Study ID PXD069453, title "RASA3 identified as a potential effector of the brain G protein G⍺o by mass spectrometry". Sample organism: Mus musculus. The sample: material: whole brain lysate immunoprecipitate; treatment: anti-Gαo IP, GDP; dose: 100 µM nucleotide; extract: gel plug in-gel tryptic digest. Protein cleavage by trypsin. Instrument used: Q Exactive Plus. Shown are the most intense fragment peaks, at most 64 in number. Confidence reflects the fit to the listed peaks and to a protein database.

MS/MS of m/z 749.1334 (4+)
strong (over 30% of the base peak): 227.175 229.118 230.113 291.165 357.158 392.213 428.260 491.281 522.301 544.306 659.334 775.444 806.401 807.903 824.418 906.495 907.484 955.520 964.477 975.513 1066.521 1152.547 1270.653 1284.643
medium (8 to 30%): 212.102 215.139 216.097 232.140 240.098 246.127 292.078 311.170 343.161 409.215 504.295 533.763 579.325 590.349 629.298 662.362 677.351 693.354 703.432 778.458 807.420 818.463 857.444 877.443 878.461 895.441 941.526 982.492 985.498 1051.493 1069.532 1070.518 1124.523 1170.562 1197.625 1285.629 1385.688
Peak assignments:
ion	m/z
int TQ-H2O	212.102
b2	215.139
int DL	229.118
int TQ	230.113
y3	291.165
int MC[Carbamidomethyl]	292.078
y4	392.213
b4	409.215
y5	491.281
b5-H2O	504.295
b5	522.301
b10 2+	533.763
b6	579.325
y6	590.349
y13 2+	693.354
y7	703.432
b8	775.444
y15 2+	807.903
y8	818.463
y16 2+	857.444
b9	906.495
y9	955.520
b10	1066.521
y11	1197.625
y12	1284.643
y13	1385.688
Sequence: LTGHIGPVMC[Carbamidomethyl]LTVTQTSNQHDLVVTGSK
Probability: 99%
PTMs: carbamidomethylation on C10
Intensity explained: 49%
Backbone bonds with an ion: 19 of 27
From protein: Kinesin-like protein KIF21B (Kif21b, Q9QXL1)
Location: 1451-1478
Species: Mus musculus